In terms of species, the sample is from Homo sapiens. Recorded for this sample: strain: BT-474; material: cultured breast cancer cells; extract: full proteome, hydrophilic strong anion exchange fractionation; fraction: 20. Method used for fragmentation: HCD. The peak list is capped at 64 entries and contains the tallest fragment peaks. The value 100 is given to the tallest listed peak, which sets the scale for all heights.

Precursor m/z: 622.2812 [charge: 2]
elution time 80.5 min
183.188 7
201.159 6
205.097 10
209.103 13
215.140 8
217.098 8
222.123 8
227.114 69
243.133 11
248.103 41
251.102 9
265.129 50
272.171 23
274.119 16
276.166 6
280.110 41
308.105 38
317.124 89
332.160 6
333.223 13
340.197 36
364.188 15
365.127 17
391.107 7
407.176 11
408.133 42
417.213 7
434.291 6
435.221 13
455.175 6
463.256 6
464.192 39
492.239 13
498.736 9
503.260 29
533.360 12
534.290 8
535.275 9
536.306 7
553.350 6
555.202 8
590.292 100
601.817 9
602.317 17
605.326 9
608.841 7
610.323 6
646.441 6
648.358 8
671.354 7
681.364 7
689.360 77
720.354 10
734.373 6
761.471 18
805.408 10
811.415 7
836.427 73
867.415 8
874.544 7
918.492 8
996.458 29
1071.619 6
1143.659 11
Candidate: [Carbamyl]-GFC[Carbamidomethyl]FVSYLAH
Probability correct: 0.99
PTMs: carbamylation on the N-terminus and carbamidomethylation on C3
Molecular formula: C58H78N14O15S
Calculated monoisotopic mass: 1242.5492 Da
Mass error: -1.1 ppm
Protein: Aminopeptidase B (RNPEP, Q9H4A4)
Position in protein: 417-426
Species: Homo sapiens
Precursor neutral mass: 1242.548 Da
Order not shown by the fragments: G1-F2, A9-H10
Matched peaks:
227.114	y2
340.197	y3
503.260	y4
590.292	y5
689.360	y6
836.427	y7
996.458	y8
498.736	y8²⁺
248.103	b2
408.133	b3
555.202	b4
209.103	y2-H2O
671.354	y6-H2O
251.102	internal SY
280.110	internal FC[Carbamidomethyl]-CO
308.105	internal FC[Carbamidomethyl]
364.188	internal SYL
407.176	internal C[Carbamidomethyl]FV
435.221	internal SYLA
455.175	internal FC[Carbamidomethyl]F
463.256	internal VSYL